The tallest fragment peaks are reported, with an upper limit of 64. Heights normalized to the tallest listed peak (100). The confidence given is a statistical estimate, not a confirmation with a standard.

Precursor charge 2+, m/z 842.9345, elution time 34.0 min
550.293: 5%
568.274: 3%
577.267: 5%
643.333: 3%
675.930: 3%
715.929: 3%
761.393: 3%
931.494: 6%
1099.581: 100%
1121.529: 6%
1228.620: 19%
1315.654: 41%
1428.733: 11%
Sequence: GAQLSEPAGLAITEN(deam)GR (highly likely, 85%); else something unlisted (less likely, 15%)
Mods: deamidation on N15; Monoisotopic mass: 1683.8428 Da; Share of listed intensity explained: 93%; Order not fixed by the main ion series: G1-Q3, P7-A8, G9-L10, A11-I12, T13-R17
Fragment ions: 1099.581 y11, 1315.654 y13, 1228.620 y12, 1428.733 y14, 931.494 y9, 577.267 y5, 550.293 y11^2, 568.274 b6-18, 761.393 y7

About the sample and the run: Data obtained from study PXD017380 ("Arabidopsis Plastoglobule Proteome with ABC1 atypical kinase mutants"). Source species: Arabidopsis thaliana. Sample details: strain: Col-0; time: 2.5 weeks growth; medium: soil, 16 hour photoperiod. Digestion of the proteins employed trypsin. MS/MS acquired on Q Exactive.